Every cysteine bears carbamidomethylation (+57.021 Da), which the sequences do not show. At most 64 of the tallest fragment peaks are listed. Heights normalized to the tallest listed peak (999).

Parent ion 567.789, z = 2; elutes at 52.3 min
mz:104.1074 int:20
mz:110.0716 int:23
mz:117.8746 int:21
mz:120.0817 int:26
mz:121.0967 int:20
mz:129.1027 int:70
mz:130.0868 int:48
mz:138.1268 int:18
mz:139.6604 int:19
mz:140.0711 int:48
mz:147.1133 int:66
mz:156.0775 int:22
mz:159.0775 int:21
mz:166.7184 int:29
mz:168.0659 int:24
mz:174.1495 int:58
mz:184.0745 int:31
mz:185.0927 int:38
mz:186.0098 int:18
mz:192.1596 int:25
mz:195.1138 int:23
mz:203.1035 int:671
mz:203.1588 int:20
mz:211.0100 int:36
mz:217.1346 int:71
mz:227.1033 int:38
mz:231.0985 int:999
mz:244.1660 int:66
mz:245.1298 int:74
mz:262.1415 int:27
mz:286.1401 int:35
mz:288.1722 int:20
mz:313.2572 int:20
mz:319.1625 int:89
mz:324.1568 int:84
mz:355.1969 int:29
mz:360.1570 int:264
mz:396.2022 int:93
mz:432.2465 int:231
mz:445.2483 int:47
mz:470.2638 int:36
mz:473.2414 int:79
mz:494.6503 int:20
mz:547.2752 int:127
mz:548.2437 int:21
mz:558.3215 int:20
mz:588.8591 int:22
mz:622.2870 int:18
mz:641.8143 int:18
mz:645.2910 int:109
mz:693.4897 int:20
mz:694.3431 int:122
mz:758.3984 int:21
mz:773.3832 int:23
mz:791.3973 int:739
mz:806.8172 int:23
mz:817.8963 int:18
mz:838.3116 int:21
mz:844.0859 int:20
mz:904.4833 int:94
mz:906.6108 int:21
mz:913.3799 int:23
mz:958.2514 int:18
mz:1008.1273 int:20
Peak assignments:
120.0817: F immonium
129.1027: y1-H2O+
130.0868: y1-NH3+
147.1133: y1+
203.1035: a2+
217.1346: internal-PF-CO
231.0985: b2+
245.1298: internal-PF
262.1415: y2+
286.1401: internal-DLG
319.1625: y3+
360.1570: internal-PFD
396.2022: y7++
432.2465: y4+
473.2414: internal-IPFD
547.2752: y5+
645.2910: internal-PFDLGN(deam)
694.3431: y6+
773.3832: y7-H2O+
791.3973: y7+
904.4833: y8+
Best hit: TEIPFDLGN(deam)K
Probability correct: 99%
Modifications: deamidation on N9
Molecular formula: C51H79N11O18
Bond coverage: 8 of 9
Taxon: Homo sapiens
Measured neutral mass: 1133.563 Da

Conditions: Sample species: Homo sapiens. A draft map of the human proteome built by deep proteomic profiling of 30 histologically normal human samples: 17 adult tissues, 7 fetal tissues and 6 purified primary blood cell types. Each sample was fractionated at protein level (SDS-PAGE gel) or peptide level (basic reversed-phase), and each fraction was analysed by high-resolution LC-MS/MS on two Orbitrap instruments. Peptides were generated by digestion with trypsin. The spectra were recorded with HCD fragmentation.